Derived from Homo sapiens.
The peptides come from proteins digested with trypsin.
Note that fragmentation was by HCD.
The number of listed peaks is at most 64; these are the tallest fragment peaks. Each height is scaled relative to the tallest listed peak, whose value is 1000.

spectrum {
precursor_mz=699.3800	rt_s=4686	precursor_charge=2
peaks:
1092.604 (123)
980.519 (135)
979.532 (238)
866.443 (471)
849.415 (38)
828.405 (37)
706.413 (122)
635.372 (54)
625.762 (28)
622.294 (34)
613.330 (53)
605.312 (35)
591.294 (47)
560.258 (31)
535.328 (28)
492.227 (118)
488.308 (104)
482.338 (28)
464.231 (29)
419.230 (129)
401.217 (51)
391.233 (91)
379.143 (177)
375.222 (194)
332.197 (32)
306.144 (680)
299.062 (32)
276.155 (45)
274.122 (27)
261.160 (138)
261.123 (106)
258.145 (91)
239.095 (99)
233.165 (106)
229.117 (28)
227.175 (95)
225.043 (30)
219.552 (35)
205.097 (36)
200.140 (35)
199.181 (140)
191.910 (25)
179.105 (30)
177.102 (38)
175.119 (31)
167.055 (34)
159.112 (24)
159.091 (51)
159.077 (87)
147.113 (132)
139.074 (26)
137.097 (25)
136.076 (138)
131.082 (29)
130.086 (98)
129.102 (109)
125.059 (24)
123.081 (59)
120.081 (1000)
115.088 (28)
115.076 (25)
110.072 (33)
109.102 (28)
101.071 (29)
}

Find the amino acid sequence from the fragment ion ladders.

For precursor m/z 699.3800 and charge 2+: neutral mass 1396.745 Da.

Start at 19.018 (water plus a proton) and follow the y series from the C-terminus:
y1 147.113: +128.095 = K
y2 276.155: +129.042 = E
y3 375.222: +99.067 = V
y4 488.308: +113.086 = L/I
y5 635.372: +147.064 = F
y6 706.413: +71.041 = A
y7 866.443: +160.030 = C(+57.02)
y8 979.532: +113.089 = L/I
y9 1092.604: +113.072 = L/I
From: last y ion; to: whole peptide (MH+); difference: 305.15 = an unread stretch

Reading the b ions from the N-terminus, with a proton (1.007) as the start:
b2 159.077: +158.070 = maybe A + S, or G + T; order not shown
b3 306.144: +147.067 = F
b4 419.230: +113.086 = L/I

That gives <158.070>FLLC[Carbamidomethyl]AFLVEK; these steps do not settle the rest. I and L are not distinguished.

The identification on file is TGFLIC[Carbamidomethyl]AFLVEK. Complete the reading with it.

- TG: calculated 158.069, observed 158.070
Total: 1396.742 Da calculated, 1396.745 Da from the precursor.

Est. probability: 0.99
Assignments:
* 147.113 = y1
* 276.155 = y2
* 375.222 = y3
* 488.308 = y4
* 635.372 = y5
* 706.413 = y6
* 866.443 = y7
* 979.532 = y8
* 1092.604 = y9
* 159.077 = b2
* 306.144 = b3
* 419.230 = b4
* 129.102 = y1-H2O
* 130.086 = y1-NH3
* 258.145 = y2-H2O
* 849.415 = y7-NH3
* 401.217 = b4-H2O
* 131.082 = a2
* 391.233 = a4
* 177.102 = int(GF-CO)
* 199.181 = int(LI-CO)
* 205.097 = int(GF)
* 227.175 = int(LI)
* 229.117 = int(VE)
* 233.165 = int(FL-CO)
* 261.160 = int(FL)
* 274.122 = int(IC[Carbamidomethyl])
* 332.197 = int(AFL)
* 379.143 = int(C[Carbamidomethyl]AF)
* 492.227 = int(IC[Carbamidomethyl]AF)
* 120.081 = immonium F